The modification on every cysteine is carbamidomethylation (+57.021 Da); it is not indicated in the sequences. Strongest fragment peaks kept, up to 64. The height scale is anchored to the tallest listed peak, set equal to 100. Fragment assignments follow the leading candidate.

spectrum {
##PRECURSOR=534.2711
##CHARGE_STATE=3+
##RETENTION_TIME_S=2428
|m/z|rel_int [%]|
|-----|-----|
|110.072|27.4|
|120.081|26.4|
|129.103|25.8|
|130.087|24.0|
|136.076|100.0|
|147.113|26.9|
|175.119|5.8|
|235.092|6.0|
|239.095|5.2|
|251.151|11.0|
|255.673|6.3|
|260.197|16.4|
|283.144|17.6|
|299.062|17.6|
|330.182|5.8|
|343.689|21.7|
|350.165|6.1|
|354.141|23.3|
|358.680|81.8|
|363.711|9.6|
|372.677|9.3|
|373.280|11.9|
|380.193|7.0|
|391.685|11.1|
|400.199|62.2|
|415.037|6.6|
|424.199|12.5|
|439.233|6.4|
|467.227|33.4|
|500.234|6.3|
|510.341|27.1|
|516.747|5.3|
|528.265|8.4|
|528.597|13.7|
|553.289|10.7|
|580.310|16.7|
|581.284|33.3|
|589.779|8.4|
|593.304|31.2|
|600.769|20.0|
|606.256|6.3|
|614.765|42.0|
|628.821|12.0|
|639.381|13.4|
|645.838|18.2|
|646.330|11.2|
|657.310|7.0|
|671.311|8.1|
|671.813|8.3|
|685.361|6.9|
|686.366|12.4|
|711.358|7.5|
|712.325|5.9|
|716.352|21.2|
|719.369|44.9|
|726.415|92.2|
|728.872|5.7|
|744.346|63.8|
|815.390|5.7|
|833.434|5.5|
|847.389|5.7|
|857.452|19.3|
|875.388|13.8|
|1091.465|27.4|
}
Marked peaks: [(147.113, "y1 +K"), (260.197, "y2 +L"), (373.280, "y3 +L"), (510.341, "y4 +H"), (255.673, "y4^2+"), (639.381, "y5 +E"), (726.415, "y6 +S"), (363.711, "y6^2+"), (857.452, "y7 +M"), (645.838, "y10^2+ +RNY"), (719.369, "y11^2+ +F"), (581.284, "b4"), (744.346, "b5 +Y"), (372.677, "b5^2+"), (875.388, "b6 +M"), (1091.465, "b8 +SE"), (614.765, "b9^2+ +H"), (671.311, "b10^2+ +L"), (129.103, "y1-H2O"), (130.087, "y1-NH3"), (606.256, "b9-NH3^2+"), (283.144, "a2"), (553.289, "a4"), (716.352, "a5"), (847.389, "a6"), (528.265, "prec-H2O^3+"), (528.597, "prec-NH3^3+"), (251.151, "int. HL"), (354.141, "int. SEH"), (380.193, "int. EHL"), (467.227, "int. SEHL"), (110.072, "immonium H"), (120.081, "immonium F"), (136.076, "immonium Y"), (671.813, "b10^2+ 13C")]
Peptide call: YFRNYMSEHLLK
Probability: 99%
Other contenders: none
Formula: C74H109N19O19S
Precursor error: +2.9 ppm
Intensity explained: 67%
Cleavages seen: 10 of 11

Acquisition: Taxon: Homo sapiens. Cleavage enzyme: trypsin. The spectra were recorded with HCD fragmentation.